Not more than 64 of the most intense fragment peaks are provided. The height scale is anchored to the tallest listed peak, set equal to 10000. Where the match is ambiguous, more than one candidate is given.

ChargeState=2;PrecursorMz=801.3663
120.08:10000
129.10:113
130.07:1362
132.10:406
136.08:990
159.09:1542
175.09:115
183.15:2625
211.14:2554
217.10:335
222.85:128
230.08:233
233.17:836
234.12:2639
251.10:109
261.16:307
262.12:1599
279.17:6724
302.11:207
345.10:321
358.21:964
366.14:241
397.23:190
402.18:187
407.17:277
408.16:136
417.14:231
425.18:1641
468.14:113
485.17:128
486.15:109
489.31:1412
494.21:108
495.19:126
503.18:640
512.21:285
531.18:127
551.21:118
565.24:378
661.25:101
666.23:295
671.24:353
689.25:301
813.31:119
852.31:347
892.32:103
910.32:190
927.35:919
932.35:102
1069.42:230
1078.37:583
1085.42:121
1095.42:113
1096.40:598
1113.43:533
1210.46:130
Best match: NFYSANDDWPIFL - almost certain, 99%
Elemental formula: C77H100N16O22
Precursor error: -1.1 ppm
Matched intensity: 84%
Cleavages seen: 7 of 12
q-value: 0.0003
Order not fixed by the main ion series: N1-F2, A5-D8, P10-I11
Peaks accounted for:
120.08 → imm F
279.17 → y2
234.12 → a2
183.15 → internal PI-CO
211.14 → internal PI
425.18 → b3
262.12 → b2
159.09 → imm W
489.31 → y4
136.08 → imm Y
358.21 → internal PIF
927.35 → b8
1096.40 → b9-NH3
1113.43 → b9
132.10 → y1
565.24 → b5-H2O
345.10 → internal NDD
261.16 → y2-H2O
512.21 → b4
407.17 → b3-H2O
230.08 → internal ND
417.14 → internal DDW
302.11 → internal DW
910.32 → b8-NH3
397.23 → internal WPI
408.16 → b3-NH3
531.18 → internal NDDW
495.19 → b4-NH3
1095.42 → b9-H2O
251.10 → internal YS
494.21 → b4-H2O

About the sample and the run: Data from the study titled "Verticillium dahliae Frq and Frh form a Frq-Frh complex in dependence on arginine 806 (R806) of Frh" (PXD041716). Sample origin: Verticillium dahliae JR2. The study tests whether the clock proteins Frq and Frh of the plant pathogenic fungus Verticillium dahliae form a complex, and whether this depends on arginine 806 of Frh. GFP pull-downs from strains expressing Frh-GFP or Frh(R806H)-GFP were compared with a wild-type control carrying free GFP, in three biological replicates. Mycelia grown 2 days in simulated xylem medium in light; GFP-trap pull-down; chloroform-methanol extraction; trypsin digestion with RapiGest; StageTip cleanup; LC-MS/MS on Q Exactive HF (HCD); MaxQuant/Perseus label-free analysis. Sample conditions: strain: JR2; material: mycelium; medium: simulated xylem medium; time: 2 days; extract: GFP pull-down eluate. Proteins were proteolysed with trypsin. These spectra were measured on Q Exactive HF. These are deconvoluted peaks, so an ion of higher charge, the precursor included, can appear at its 1+ m/z.